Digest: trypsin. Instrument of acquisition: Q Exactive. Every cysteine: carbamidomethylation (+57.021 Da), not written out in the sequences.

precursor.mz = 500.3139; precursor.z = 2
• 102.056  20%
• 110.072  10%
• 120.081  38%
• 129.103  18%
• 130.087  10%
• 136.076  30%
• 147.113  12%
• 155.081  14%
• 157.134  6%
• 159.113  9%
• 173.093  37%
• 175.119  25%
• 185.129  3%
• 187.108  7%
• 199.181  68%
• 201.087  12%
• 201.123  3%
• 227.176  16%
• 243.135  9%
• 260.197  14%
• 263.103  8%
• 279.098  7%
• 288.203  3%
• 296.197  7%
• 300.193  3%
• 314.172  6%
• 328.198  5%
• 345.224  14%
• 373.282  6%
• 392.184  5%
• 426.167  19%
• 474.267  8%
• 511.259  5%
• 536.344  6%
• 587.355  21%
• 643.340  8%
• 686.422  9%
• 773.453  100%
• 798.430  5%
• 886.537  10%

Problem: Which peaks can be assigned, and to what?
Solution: immonium E (102.06) | SV-CO internal (159.11) | EA-CO internal (173.09) | y1 (175.12) | SV internal (187.11) | a2 (199.18) | EA internal (201.09) | IS internal (201.12) | b2 (227.18) | LE internal (243.14) | b3-H2O (296.20) | ISV internal (300.19) | LEA internal (314.17) | y3-NH3 (328.20) | y3 (345.22) | y4 (474.27) | y5 (587.36) | y6 (686.42) | y7 (773.45) | y8 (886.54)

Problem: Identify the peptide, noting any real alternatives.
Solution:
1) IISVLEAVR: 99%

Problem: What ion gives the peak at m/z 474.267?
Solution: m/z 474.267 = y4; the last 4 residues (EAVR), charge 1+.